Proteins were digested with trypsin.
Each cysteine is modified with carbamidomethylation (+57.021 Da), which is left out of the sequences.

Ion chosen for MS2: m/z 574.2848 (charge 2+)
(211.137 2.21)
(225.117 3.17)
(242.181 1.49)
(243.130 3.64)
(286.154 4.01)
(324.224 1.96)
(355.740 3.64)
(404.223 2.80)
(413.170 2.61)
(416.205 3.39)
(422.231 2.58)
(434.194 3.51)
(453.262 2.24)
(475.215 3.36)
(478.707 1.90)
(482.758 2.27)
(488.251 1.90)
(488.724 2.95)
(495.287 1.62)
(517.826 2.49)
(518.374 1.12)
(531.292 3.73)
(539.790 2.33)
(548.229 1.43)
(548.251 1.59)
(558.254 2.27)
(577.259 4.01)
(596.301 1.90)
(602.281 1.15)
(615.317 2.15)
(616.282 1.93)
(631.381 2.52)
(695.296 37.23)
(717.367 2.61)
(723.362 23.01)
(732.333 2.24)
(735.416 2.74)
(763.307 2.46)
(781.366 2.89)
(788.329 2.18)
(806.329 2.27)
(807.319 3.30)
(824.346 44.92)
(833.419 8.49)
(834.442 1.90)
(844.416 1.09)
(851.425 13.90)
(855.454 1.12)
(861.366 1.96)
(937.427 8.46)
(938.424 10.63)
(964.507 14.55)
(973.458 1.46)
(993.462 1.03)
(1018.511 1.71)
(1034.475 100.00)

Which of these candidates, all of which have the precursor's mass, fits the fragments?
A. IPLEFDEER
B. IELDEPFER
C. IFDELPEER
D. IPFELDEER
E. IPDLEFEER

Option A: IPLEFDEER. In terms of matched b and y ions, the counts are 9 for A, 4 for B, 3 for C, 5 for D and 4 for E.

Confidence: 0.99
Peaks accounted for: 548.229 [y(4)], 695.296 [y(5)], 824.346 [y(6)], 937.427 [y(7)], 1034.475 [y(8)], 324.224 [b(3)], 453.262 [b(4)], 844.416 [b(7)], 973.458 [b(8)], 286.154 [y(2)-H2O], 806.329 [y(6)-H2O], 807.319 [y(6)-NH3], 602.281 [PLEFD internal]